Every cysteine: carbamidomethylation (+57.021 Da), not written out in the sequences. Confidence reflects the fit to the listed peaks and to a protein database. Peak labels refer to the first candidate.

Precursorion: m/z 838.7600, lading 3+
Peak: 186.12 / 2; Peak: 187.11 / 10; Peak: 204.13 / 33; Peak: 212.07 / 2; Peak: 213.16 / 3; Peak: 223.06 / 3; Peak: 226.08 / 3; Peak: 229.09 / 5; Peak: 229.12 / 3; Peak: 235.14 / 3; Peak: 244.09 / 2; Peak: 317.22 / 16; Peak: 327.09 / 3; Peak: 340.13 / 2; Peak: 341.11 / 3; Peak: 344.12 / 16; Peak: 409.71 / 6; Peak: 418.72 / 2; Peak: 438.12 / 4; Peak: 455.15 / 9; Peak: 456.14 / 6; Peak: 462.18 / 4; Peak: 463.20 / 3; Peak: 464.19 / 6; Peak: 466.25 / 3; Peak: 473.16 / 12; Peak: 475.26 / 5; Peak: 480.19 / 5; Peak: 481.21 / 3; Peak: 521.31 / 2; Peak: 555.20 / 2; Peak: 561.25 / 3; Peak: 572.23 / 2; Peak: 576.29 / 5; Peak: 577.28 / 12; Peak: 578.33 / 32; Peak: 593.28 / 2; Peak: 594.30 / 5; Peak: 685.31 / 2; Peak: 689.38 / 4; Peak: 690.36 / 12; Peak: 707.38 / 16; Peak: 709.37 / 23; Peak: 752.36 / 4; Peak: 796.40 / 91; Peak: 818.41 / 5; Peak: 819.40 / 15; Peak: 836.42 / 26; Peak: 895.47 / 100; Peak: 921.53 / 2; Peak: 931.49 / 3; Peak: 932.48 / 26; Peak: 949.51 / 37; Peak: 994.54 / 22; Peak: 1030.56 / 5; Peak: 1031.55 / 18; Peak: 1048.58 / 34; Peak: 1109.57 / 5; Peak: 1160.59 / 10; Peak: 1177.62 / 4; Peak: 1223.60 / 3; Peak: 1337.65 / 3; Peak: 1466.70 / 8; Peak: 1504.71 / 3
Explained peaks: 895.47 -> y(9); 796.40 -> y(8); 949.51 -> b(9); 1048.58 -> b(10); 204.13 -> y(2); 578.33 -> y(6); 932.48 -> b(9)-NH3; 836.42 -> b(8); 709.37 -> y(7); 994.54 -> y(10); 1031.55 -> b(10)-NH3; 707.38 -> b(7); 317.22 -> y(3); 344.12 -> internal-NND; 819.40 -> b(8)-NH3; 473.16 -> internal-ENND; 690.36 -> b(7)-NH3; 577.28 -> b(6)-NH3; 1160.59 -> b(11)-NH3; 187.11 -> y(2)-NH3; 1466.70 -> y(14); 464.19 -> b(5)-NH3; 409.71 -> b(8)-H2O++; 1109.57 -> y(11); 594.30 -> b(6); 475.26 -> b(9)++; 229.09 -> internal-NN; 818.41 -> b(8)-H2O; 1030.56 -> b(10)-H2O; 576.29 -> b(6)-H2O; 752.36 -> b(14)-NH3++; 1177.62 -> b(11); 689.38 -> b(7)-H2O; 1223.60 -> y(12); 226.08 -> internal-EN-H2O; 466.25 -> b(9)-H2O++; 463.20 -> b(5)-H2O; 229.12 -> internal-VE; 931.49 -> b(9)-H2O; 1337.65 -> y(13); 481.21 -> b(5); 213.16 -> internal-LV; 418.72 -> b(8)++; 244.09 -> internal-EN; 521.31 -> y(5); 186.12 -> y(2)-H2O
Candidate: QSAGHLIELVENNDVVSMGGFIGK - 99%
Mass error: -0.1 ppm | Explained intensity: 92% | Species: Nitrososphaera viennensis | Measured neutral mass: 2513.258 Da | Order not fixed by the main ion series: Q1-H5, G20-F21, G23-K24

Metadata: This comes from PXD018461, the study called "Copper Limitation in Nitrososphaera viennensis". Organism of origin: Nitrososphaera viennensis EN76. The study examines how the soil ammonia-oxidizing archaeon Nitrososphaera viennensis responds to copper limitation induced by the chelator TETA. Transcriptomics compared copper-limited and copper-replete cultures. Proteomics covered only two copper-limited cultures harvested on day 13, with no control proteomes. Conditions of this sample: strain: EN76; material: cells; treatment: copper limitation (TETA chelator); time: 13 days; extract: TRIzol protein extract. The digest was prepared with trypsin. Acquired on Q Exactive Plus. Peaks come from MaxQuant's processed lists, in which most multiply charged fragments are given as 1+.